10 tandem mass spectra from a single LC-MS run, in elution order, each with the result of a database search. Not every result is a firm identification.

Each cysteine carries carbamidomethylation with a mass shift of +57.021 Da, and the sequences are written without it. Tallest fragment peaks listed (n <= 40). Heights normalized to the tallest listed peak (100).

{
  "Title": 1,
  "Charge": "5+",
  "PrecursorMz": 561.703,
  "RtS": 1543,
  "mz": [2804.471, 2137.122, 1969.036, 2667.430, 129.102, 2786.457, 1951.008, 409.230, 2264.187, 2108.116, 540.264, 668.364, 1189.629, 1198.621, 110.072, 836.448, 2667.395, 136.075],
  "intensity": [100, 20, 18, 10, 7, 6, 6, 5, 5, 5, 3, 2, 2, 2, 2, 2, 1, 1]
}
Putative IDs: {"VRSLRNEEANKARYPPSPAKMPRH": 0.60}
What each peak is:
| m/z | ion |
|---|---|
| 110.072 | immonium H |
| 136.075 | immonium Y |
| 409.230 | y_3 |
| 540.264 | y_4 |
| 668.364 | y_5 |
| 836.448 | y_7 |
| 1189.629 | b_21-H2O²⁺ |
| 1198.621 | b_21²⁺ |
| 1951.008 | b_17-H2O |
| 1969.036 | b_17 |
| 2137.122 | b_19 |
| 2804.471 | p |

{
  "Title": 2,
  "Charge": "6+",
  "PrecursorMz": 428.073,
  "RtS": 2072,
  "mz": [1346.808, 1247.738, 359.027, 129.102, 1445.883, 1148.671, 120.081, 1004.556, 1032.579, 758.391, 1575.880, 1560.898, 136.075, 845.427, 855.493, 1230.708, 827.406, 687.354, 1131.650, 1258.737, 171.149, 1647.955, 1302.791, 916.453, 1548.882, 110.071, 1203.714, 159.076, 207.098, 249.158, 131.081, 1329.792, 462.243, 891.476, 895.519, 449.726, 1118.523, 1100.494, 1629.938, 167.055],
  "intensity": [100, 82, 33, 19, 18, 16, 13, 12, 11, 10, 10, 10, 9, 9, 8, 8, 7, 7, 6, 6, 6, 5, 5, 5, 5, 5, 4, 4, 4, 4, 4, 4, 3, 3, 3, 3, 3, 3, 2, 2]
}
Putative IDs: {"SARFPQASASDVVVVHGRRTPIGR": 0.90}
Explained intensity: 72% | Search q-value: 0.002 | Protein: 3-ketoacyl-CoA thiolase A, peroxisomal (Acaa1a, Q921H8) | Position in protein: 27-50 | Organism: Mus musculus
What each peak is:
| m/z | ion |
|---|---|
| 110.071 | immonium H |
| 120.081 | immonium F |
| 131.081 | a_2 |
| 159.076 | b_2 |
| 449.726 | b_9-H2O²⁺ |
| 462.243 | b_4 |
| 687.354 | b_6 |
| 758.391 | b_7 |
| 827.406 | b_8-H2O |
| 845.427 | b_8 |
| 895.519 | y_8-NH3 |
| 916.453 | b_9 |
| 1032.579 | y_9-NH3 |
| 1100.494 | b_11-H2O |
| 1118.523 | b_11 |
| 1131.650 | y_10-NH3 |
| 1148.671 | y_10 |
| 1230.708 | y_11-NH3 |
| 1247.738 | y_11 |
| 1329.792 | y_12-NH3 |
| 1346.808 | y_12 |
| 1445.883 | y_13 |
| 1560.898 | y_14 |
| 1629.938 | y_15-H2O |
| 1647.955 | y_15 |

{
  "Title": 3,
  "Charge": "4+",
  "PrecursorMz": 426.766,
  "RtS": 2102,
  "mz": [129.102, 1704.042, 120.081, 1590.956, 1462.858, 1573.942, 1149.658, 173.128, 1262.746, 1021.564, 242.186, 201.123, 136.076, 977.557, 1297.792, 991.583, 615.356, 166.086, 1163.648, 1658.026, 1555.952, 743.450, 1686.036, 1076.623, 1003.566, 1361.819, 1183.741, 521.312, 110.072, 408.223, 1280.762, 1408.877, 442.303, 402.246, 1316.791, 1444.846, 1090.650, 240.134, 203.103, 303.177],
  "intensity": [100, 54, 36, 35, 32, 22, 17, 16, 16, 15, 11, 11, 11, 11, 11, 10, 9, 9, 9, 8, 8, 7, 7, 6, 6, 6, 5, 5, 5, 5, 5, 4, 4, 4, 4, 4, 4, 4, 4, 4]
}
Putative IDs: unidentified

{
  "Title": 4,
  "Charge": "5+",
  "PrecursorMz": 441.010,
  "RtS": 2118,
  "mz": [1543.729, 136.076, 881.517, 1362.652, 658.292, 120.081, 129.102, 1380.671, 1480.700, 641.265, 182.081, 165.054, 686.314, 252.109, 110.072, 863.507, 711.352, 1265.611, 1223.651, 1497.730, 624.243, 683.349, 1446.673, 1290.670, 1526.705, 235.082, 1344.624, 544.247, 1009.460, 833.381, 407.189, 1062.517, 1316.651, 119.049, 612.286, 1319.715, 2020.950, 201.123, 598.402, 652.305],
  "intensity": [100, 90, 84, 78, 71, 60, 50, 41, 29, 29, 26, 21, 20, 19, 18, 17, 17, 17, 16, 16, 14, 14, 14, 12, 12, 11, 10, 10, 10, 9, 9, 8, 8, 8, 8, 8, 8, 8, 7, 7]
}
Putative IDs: {"NHKYDPGQKYHFGKFGDY": 0.90}
Explained intensity: 51% | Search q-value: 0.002 | Protein: Gastricsin (Pgc, Q9D7R7) | Position in protein: 45-62 | Organism: Mus musculus
What each peak is:
| m/z | ion |
|---|---|
| 110.072 | immonium H |
| 120.081 | immonium F |
| 136.076 | immonium Y |
| 182.081 | y_1 |
| 235.082 | b_2-NH3 |
| 252.109 | b_2 |
| 407.189 | internal KYD |
| 544.247 | internal HKYD |
| 641.265 | b_5-NH3 |
| 658.292 | b_5 |
| 686.314 | y_6 |
| 711.352 | internal PGQKYH |
| 833.381 | y_7 |
| 1446.673 | y_12 |
| 1526.705 | y_13-NH3 |
| 1543.729 | y_13 |

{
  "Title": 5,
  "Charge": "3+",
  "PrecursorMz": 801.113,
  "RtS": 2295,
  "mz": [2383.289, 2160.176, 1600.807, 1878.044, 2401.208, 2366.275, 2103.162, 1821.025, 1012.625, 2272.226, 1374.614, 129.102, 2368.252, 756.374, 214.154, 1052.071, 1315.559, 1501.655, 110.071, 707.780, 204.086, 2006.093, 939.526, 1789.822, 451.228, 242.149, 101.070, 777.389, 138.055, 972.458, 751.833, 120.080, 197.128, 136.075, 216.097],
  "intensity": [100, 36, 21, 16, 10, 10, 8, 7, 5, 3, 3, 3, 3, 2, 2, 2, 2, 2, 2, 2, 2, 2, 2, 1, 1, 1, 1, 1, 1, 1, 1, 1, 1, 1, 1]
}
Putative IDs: {"QLGPQGPQHFIADLSKKQRPR": 0.90}
Explained intensity: 33% | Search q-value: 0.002 | Protein: Gastrin (Gast, P48757) | Position in protein: 59-79 | Organism: Mus musculus
What each peak is:
| m/z | ion |
|---|---|
| 101.070 | a_1 |
| 110.071 | immonium H |
| 120.080 | immonium F |
| 214.154 | a_2 |
| 242.149 | b_2 |
| 939.526 | y_16²⁺ |
| 1012.625 | y_8 |
| 1052.071 | y_18²⁺ |
| 1821.025 | y_15 |
| 1878.044 | y_16 |
| 2006.093 | y_17 |
| 2103.162 | y_18 |
| 2160.176 | y_19 |

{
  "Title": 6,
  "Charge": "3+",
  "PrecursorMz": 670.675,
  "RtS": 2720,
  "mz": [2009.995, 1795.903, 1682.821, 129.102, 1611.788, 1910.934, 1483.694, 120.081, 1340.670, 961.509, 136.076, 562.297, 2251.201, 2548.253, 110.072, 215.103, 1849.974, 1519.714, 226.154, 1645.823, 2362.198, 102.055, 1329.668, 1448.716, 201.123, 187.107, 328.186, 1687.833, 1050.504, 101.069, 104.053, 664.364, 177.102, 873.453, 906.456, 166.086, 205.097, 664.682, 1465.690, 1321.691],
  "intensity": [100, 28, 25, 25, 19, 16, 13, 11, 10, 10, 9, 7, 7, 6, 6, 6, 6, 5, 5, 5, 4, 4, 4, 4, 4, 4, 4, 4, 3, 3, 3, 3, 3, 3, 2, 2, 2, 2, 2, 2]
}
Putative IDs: {"VDIAKECERYLAPKGFGG": 0.90}
Explained intensity: 66% | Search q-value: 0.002
What each peak is:
| m/z | ion |
|---|---|
| 102.055 | immonium E |
| 120.081 | immonium F |
| 136.076 | immonium Y |
| 187.107 | a_2 |
| 215.103 | b_2 |
| 328.186 | b_3 |
| 562.297 | y_6 |
| 1448.716 | b_12 |
| 1465.690 | y_13-H2O |
| 1483.694 | y_13 |
| 1611.788 | y_14 |
| 1682.821 | y_15 |
| 1795.903 | y_16 |
| 1910.934 | y_17 |
| 2009.995 | p |

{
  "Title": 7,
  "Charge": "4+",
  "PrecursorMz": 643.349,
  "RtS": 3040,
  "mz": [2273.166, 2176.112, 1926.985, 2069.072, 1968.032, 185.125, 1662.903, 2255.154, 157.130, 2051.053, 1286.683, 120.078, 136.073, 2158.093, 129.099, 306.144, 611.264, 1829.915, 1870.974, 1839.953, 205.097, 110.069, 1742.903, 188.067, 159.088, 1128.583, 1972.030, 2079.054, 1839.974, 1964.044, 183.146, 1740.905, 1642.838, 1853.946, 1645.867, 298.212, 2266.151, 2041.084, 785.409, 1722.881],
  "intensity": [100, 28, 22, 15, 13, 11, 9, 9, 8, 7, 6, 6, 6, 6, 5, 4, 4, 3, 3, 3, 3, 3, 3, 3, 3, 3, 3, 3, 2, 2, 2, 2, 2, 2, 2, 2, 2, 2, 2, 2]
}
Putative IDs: {"ALLPPDATEPHGQLVRDKVVQTW": 0.90}
Explained intensity: 55% | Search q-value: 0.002 | Protein: Carbonyl reductase [NADPH] 3 (Cbr3, Q8K354) | Position in protein: 255-277 | Organism: Mus musculus
What each peak is:
| m/z | ion |
|---|---|
| 110.069 | immonium H |
| 205.097 | y_1 |
| 298.212 | b_3 |
| 306.144 | y_2 |
| 611.264 | internal PPDATE |
| 1645.867 | y_14-NH3 |
| 1662.903 | y_14 |
| 1964.044 | y_17 |
| 2079.054 | y_18 |
| 2158.093 | y_19-H2O |
| 2176.112 | y_19 |
| 2255.154 | y_20-H2O |
| 2273.166 | y_20 |

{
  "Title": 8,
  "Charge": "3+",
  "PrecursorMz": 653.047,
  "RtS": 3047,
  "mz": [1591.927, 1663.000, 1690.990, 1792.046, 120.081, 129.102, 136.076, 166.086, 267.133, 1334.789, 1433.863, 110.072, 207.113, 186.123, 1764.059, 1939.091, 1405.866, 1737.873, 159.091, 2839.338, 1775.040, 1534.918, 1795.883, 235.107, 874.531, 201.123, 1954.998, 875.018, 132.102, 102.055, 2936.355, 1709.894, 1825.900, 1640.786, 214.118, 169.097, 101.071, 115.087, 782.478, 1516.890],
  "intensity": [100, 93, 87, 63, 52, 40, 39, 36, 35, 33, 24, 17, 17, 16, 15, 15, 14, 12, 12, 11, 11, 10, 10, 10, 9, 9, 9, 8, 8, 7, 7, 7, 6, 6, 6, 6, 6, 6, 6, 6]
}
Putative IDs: {"ATVTALRRTVPPAVTGVTF": 0.90}
Explained intensity: 64% | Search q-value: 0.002 | Protein: Fructose-bisphosphate aldolase A (Aldoa, P05064) | Position in protein: 252-270 | Organism: Mus musculus
What each peak is:
| m/z | ion |
|---|---|
| 120.081 | immonium F |
| 166.086 | y_1 |
| 169.097 | internal PA |
| 201.123 | internal TV |
| 267.133 | y_2 |
| 1334.789 | b_13 |
| 1405.866 | a_14 |
| 1433.863 | b_14 |
| 1516.890 | b_15-H2O |
| 1534.918 | b_15 |
| 1591.927 | b_16 |
| 1663.000 | a_17 |
| 1690.990 | b_17 |
| 1792.046 | b_18 |

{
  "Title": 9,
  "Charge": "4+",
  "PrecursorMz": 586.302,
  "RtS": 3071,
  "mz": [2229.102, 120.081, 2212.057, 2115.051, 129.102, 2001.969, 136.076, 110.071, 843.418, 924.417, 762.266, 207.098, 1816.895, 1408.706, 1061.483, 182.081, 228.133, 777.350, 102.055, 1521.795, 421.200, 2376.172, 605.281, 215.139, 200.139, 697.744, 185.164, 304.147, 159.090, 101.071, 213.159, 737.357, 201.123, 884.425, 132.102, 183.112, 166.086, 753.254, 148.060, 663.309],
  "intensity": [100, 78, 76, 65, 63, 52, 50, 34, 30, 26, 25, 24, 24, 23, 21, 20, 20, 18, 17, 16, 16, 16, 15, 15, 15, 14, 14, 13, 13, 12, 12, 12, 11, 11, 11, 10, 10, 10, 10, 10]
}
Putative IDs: {"INLGQGKETLNLHFNPRFDE": 0.90}
Explained intensity: 57% | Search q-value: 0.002 | Protein: Galectin-2 (Lgals2, Q9CQW5) | Position in protein: 33-52 | Organism: Mus musculus
What each peak is:
| m/z | ion |
|---|---|
| 101.071 | immonium Q |
| 102.055 | immonium E |
| 110.071 | immonium H |
| 120.081 | immonium F |
| 148.060 | y_1 |
| 200.139 | a_2 |
| 215.139 | internal TL |
| 228.133 | b_2 |
| 663.309 | y_5 |
| 777.350 | y_6 |
| 924.417 | y_7 |
| 1061.483 | y_8 |
| 1816.895 | y_15 |
| 2001.969 | y_17 |
| 2115.051 | y_18 |
| 2212.057 | y_19-NH3 |
| 2229.102 | y_19 |

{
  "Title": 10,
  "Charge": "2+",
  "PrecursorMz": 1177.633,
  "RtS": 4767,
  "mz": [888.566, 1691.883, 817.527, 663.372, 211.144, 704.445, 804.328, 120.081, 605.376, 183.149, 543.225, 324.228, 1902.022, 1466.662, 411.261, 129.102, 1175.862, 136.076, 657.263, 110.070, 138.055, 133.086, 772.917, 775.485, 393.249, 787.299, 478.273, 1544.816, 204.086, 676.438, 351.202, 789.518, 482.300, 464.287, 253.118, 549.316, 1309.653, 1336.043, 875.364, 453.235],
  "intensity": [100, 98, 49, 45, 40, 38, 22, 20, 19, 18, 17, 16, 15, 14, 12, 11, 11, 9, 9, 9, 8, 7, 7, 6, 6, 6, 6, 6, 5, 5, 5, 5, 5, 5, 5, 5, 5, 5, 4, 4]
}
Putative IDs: {"LLIHQVLAPGCLDNFPLLSAY": 0.90}
Explained intensity: 79% | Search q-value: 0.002
What each peak is:
| m/z | ion |
|---|---|
| 110.070 | immonium H |
| 120.081 | immonium F |
| 136.076 | immonium Y |
| 183.149 | internal PL-CO |
| 211.144 | internal PL |
| 253.118 | y_2 |
| 324.228 | internal PLL |
| 411.261 | internal PLLS |
| 453.235 | y_4 |
| 482.300 | internal PLLSA |
| 543.225 | internal PGCLD |
| 605.376 | b_5 |
| 657.263 | internal PGCLDN |
| 663.372 | y_6 |
| 704.445 | b_6 |
| 772.917 | b_14²⁺ |
| 817.527 | b_7 |
| 888.566 | b_8 |
| 1544.816 | b_14 |
| 1691.883 | b_15 |
| 1902.022 | b_17 |

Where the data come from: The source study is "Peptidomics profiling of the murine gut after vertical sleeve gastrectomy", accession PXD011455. The sample under study is from Mus musculus. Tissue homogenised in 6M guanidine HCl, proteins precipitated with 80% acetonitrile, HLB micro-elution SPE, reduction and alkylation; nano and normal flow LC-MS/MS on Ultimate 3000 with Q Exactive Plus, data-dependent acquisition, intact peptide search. Experimental condition: extract: 80% acetonitrile supernatant, HLB solid phase extraction, reduced and alkylated peptides. These peptides were analyzed without prior protease digestion.